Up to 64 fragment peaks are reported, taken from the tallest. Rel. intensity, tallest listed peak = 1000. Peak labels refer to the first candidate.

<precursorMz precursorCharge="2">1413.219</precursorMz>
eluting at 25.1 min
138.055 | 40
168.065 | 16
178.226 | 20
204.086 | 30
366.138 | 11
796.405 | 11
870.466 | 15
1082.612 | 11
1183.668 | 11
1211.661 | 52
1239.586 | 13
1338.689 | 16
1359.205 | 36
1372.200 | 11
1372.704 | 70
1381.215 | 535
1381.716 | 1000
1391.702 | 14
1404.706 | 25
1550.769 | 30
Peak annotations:
b7: 870.466
b9: 1082.612
a10: 1183.668
b10: 1211.661
y12-CH4SO: 1239.586
prec-CH4SO 2+: 1381.215
prec-CH4SO 2+ 13C: 1381.716
prec-NH3 2+: 1404.706
y15-CH4SO: 1550.769
Peptide call: RLLQETELVEPLTPSGAM[+15.9949]PNQAQMR
ID confidence: 30%
Lower-ranked matches: RLLQETELVEPLTPSGAMPNQAQM[+15.9949]R 25%
Localization is not certain.

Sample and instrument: The sample was obtained from Homo sapiens. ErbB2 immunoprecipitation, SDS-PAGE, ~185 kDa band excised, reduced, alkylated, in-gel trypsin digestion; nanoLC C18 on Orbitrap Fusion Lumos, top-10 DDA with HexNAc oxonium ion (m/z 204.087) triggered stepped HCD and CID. Peptides were produced with trypsin as the protease. The technique used to fragment the peptides was HCD.